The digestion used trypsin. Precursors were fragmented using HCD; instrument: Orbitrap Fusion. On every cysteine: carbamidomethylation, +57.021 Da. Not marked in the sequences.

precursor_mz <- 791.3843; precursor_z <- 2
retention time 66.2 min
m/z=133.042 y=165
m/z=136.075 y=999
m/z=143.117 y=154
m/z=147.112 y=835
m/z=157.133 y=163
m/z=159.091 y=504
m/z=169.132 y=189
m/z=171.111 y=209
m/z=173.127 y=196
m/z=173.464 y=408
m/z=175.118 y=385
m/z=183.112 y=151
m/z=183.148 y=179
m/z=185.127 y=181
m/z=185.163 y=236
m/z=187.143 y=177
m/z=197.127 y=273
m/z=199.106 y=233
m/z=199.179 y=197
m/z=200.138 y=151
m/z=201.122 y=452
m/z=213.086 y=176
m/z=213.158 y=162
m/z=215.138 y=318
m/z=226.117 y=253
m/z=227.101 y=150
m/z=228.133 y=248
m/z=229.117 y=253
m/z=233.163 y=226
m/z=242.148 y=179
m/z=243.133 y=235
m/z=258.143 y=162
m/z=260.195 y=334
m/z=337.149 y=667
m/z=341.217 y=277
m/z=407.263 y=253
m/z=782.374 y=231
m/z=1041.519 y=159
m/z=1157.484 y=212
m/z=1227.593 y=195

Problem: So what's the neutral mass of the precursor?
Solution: 1580.754 Da; that is (m/z − 1.00728) times 2.

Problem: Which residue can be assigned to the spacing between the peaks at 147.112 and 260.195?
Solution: They sit 113.083 apart, and that matches leucine or isoleucine (L/I) (residue mass 113.084).

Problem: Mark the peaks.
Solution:
147.112	y1 +K
260.195	y2 +L
407.263	y3 +F
1041.519	y8
1227.593	y9 +W
227.101	b2 +EP
337.149	b3-H2O
1157.484	b9-H2O
199.106	a2
782.374	prec-H2O^2
159.091	W immonium

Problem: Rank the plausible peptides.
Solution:
- EPQWDKFEDFLK (prob. 0.99)

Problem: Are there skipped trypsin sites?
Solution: It contains 1, located after K6.

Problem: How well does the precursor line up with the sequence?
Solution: Using the theoretical m/z of 791.3828, one obtains an error of +1.9 ppm.

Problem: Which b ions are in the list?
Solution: b2.